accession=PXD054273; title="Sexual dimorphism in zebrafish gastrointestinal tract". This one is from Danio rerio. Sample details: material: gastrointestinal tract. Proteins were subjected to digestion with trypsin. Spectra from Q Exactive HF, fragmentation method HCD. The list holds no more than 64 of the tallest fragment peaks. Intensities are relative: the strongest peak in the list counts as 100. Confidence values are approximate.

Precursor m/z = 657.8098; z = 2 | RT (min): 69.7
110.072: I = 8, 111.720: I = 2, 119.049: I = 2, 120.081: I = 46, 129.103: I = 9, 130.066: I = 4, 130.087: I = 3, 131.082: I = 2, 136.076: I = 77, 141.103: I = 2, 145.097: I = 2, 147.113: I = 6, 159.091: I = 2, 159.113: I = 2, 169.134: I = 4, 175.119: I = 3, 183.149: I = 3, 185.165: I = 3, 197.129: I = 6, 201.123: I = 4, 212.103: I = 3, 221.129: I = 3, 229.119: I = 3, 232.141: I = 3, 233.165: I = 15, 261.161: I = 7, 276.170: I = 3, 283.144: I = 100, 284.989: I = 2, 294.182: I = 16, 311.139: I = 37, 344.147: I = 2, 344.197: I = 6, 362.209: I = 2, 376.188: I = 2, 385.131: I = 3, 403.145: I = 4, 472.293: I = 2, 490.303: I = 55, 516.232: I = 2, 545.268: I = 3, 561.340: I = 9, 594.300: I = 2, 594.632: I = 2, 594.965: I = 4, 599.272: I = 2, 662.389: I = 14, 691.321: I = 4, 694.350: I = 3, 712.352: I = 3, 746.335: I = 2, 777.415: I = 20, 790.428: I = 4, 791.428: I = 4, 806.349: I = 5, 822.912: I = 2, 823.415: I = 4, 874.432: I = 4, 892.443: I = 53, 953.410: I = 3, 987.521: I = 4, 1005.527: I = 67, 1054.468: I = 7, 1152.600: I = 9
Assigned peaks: immonium F (120.081) | y1 (175.119) | y2 (232.141) | a2 (233.165) | b2 (261.161) | b3-H2O (344.197) | b3 (362.209) | y6 (691.321) | y7 (806.349) | y8 (953.410) | y9 (1054.468)
Ranked matches:
#1 IFTFDALC[+57.0215]DGR (confidence 0.99)
Modified residues: carbamidomethylation on C8
Elemental formula: C58H87N15O18S
Calculated mass: 1313.6074 Da
Share of listed intensity explained: 15%
Bonds covered: 6 of 10
Species: Danio rerio
Residues the ladder does not order: I1-F2, A6-D9